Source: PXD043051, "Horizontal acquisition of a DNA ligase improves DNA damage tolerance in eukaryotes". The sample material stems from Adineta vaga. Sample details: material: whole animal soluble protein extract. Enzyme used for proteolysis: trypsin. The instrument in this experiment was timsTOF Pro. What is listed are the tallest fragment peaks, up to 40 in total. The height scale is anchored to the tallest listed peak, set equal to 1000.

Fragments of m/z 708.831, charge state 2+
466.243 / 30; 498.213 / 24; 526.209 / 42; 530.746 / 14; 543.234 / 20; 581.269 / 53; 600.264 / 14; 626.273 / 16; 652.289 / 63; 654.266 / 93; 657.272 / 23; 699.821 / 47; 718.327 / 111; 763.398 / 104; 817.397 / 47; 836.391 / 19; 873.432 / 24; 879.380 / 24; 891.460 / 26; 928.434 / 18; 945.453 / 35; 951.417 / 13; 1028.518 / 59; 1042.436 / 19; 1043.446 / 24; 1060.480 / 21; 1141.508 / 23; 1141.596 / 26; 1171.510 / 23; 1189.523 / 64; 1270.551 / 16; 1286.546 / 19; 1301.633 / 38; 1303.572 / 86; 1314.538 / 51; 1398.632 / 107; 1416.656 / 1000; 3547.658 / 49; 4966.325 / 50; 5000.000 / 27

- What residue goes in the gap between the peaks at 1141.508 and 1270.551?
  They sit 129.043 apart, and that matches glutamate (E) (residue mass 129.043).

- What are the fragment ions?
  y6 763.398, y7 +Q 891.460, y8 +H 1028.518, y9 +L 1141.596, y10 +C[Carbamidomethyl] 1301.633, b4 526.209, b5 +Q 654.266, b7 +PQ 879.380, b8 +Y 1042.436, b9 +V 1141.508, b10 +E 1270.551, a4 498.213, a5 626.273, precursor-18^2+ 699.821, precursor 1416.656, b8 M+1 1043.446

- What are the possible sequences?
  DC[Carbamidomethyl]LHQPQYVEK
Conf.: almost certain

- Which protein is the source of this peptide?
  ubiquitinyl hydrolase 1 (EDS130_LOCUS35255, A0A815K6B8, Adineta ricciae), residues 410 to 420; the same sequence is also encoded elsewhere (other genes: 18).

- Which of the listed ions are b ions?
  b4, b5, b7, b8, b9 and b10.

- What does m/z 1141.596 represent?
  The ion observed at m/z 1141.596 is y9. It represents the last 9 residues (LHQPQYVEK), charge 1+.